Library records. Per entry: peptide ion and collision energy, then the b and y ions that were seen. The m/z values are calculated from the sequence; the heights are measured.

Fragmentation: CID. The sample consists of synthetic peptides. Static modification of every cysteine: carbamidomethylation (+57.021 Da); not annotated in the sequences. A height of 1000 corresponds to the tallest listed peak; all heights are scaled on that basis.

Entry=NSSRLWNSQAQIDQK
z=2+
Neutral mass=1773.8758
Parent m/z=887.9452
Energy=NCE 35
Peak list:
275.171:141 "y2",
289.114:7 "b3",
390.198:173 "y3",
445.215:122 "b4",
459.238:7 "y8^2",
473.230:8 "b8^2",
503.282:133 "y4",
516.259:13 "y9^2",
537.260:9 "b9^2",
558.299:74 "b5",
572.778:45 "b10^2",
609.299:23 "y10^2",
631.341:77 "y5",
636.808:23 "b11^2",
693.350:33 "b12^2",
702.378:159 "y6",
744.379:195 "b6",
750.863:43 "b13^2",
787.408:66 "y13^2",
814.892:103 "b14^2",
830.437:62 "y7",
830.924:62 "y14^2",
858.422:284 "b7",
917.469:107 "y8",
945.454:84 "b8",
1031.512:129 "y9",
1073.512:214 "b9",
1144.549:177 "b10",
1217.591:53 "y10",
1272.608:244 "b11",
1330.675:34 "y11",
1385.692:223 "b12",
1500.719:1000 "b13",
1628.778:84 "b14"
$$$$

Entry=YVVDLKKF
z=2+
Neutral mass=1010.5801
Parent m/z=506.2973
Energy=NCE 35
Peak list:
166.086:80 "y1",
263.139:364 "b2",
268.184:7 "y4^2",
294.181:108 "y2",
325.697:7 "y5^2",
359.710:2 "b6^2",
362.207:33 "b3",
375.231:173 "y6^2",
422.276:42 "y3",
423.758:138 "b7^2",
424.766:93 "y7^2",
477.234:69 "b4",
535.360:154 "y4",
590.318:47 "b5",
650.387:263 "y5",
718.413:26 "b6",
749.456:1000 "y6",
846.508:132 "b7",
848.524:41 "y7"
$$$$

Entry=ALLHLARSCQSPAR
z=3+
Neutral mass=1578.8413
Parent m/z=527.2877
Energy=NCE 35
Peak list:
172.108:1 "y3^2",
175.119:24 "y1",
185.128:94 "b2",
215.624:4 "y4^2",
218.139:1 "b4^2",
246.156:3 "y2",
274.681:4 "b5^2",
298.213:38 "b3",
310.200:2 "b6^2",
343.209:33 "y3",
359.669:3 "y6^2",
388.250:56 "b7^2",
403.185:4 "y7^2",
430.241:71 "y4",
431.767:15 "b8^2",
435.271:159 "b4",
481.235:96 "y8^2",
548.355:137 "b5",
558.299:55 "y5",
573.296:990 "y10^2",
575.811:58 "b10^2",
619.327:76 "b11^2",
619.393:76 "b6",
641.825:1000 "y11^2",
667.854:15 "b12^2",
698.367:572 "y12^2",
718.330:16 "y6",
754.909:27 "y13^2",
775.494:5 "b7",
805.362:37 "y7",
862.526:4 "b8",
961.463:1 "y8",
1022.556:4 "b9",
1145.584:1 "y10",
1150.615:1 "b10",
1237.647:1 "b11",
1334.700:1 "b12"
$$$$

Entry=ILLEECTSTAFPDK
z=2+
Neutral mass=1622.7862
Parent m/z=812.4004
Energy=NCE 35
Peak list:
227.175:4 "b2",
262.140:41 "y2",
340.259:69 "b3",
359.193:1000 "y3",
383.193:2 "y7^2",
469.302:67 "b4",
506.261:594 "y4",
577.298:140 "y5",
578.253:66 "y10^2",
598.345:89 "b5",
642.774:18 "y11^2",
678.346:155 "y6",
699.316:514 "y12^2",
755.858:81 "y13^2",
758.375:148 "b6",
765.378:238 "y7",
859.423:52 "b7",
866.425:217 "y8",
946.455:39 "b8",
1026.456:394 "y9",
1047.503:43 "b9",
1118.540:245 "b10",
1155.499:447 "y10",
1265.608:657 "b11",
1284.541:358 "y11",
1362.661:15 "b12",
1397.625:266 "y12",
1477.688:27 "b13",
1510.709:7 "y13"
$$$$